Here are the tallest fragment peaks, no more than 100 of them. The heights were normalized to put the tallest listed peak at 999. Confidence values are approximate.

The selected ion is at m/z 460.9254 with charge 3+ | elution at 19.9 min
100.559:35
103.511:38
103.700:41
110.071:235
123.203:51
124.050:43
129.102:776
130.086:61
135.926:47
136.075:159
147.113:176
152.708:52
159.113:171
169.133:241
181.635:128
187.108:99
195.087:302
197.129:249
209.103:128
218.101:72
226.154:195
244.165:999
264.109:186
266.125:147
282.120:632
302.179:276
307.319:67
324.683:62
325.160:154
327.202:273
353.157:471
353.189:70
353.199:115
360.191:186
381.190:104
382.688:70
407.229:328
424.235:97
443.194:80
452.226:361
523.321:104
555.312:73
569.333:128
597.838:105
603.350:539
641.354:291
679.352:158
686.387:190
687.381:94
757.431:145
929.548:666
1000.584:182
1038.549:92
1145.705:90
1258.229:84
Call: VSGHAPTKPVYPK
Assignment confidence: firm
Modifications: none
Calculated mass: 1379.7561 Da
Precursor mass error: -1.3 ppm
Bond coverage: 8 of 12
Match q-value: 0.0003
Measured neutral mass: 1379.754 Da
Specificity: one end was not made by the enzyme
Residues the ladder does not order: G3-H4, P6-K8, P9-V10
Fragment ions: 147.113 = y1 | 244.165 = y2 | 407.229 = y3 | 603.350 = y5 | 302.179 = y5^2+ | 929.548 = y8 | 1000.584 = y9 | 597.838 = y11^2+ | 641.354 = y12^2+ | 187.108 = b2 | 381.190 = b4 | 452.226 = b5 | 129.102 = y1-H2O | 130.086 = y1-NH3 | 226.154 = y2-H2O | 159.113 = a2 | 169.133 = internal PV-CO | 195.087 = internal GH | 197.129 = internal PV | 209.103 = internal HA | 264.109 = internal SGH-H2O | 266.125 = internal GHA | 282.120 = internal SGH | 327.202 = internal PTK | 353.157 = internal SGHA | 360.191 = internal PVY | 523.321 = internal PTKPV | 686.387 = internal PTKPVY | 110.071 = Imm-H | 136.075 = Imm-Y

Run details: Material from Arabidopsis thaliana was analysed. Conditions of this sample: genotype: DCS2 overexpression (YFP tag); treatment: immunoprecipitation bait DCS2 (YFP tag). Proteolysis: trypsin. Fragmentation was carried out by HCD, with Orbitrap Fusion as the instrument.